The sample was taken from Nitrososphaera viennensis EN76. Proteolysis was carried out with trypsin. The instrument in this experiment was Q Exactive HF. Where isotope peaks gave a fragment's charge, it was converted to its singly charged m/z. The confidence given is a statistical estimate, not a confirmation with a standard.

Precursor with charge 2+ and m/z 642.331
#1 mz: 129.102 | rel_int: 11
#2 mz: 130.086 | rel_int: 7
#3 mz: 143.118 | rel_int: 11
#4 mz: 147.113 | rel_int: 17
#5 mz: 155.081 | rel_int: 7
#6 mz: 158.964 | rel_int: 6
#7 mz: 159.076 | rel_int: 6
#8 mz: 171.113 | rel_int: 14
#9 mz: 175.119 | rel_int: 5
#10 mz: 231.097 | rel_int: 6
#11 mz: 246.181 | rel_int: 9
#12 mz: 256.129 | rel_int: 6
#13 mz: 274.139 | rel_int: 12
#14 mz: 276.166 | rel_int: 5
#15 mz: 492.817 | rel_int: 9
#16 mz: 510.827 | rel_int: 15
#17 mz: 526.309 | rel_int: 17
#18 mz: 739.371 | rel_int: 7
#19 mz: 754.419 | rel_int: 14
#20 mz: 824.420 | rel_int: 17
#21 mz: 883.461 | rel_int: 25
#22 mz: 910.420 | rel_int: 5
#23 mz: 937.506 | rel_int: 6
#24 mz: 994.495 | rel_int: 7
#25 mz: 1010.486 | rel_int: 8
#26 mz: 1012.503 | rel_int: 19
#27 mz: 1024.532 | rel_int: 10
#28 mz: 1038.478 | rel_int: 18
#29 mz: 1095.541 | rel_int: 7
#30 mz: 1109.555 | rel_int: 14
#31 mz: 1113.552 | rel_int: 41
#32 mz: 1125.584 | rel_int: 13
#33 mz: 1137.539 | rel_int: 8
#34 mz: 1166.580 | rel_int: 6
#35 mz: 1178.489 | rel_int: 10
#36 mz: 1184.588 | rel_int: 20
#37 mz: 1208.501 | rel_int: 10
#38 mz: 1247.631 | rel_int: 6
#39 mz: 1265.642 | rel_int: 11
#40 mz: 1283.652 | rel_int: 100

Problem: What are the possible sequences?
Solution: VATEEIDHLTR [secure]

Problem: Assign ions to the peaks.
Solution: [(1283.652, "p"), (1113.552, "y9"), (883.461, "y7"), (1184.588, "y10"), (1012.503, "y8"), (526.309, "y4"), (754.419, "y6"), (1109.555, "b10"), (171.113, "b2"), (143.118, "a2"), (994.495, "y8-H2O"), (1095.541, "y9-H2O"), (1166.580, "y10-H2O"), (175.119, "y1"), (276.166, "y2")]

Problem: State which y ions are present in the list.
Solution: y1, y2, y4, y6, y7, y8, y9 and y10.

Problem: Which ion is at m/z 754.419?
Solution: mz=754.419; ion=y6; description=the last 6 residues (IDHLTR), charge 1+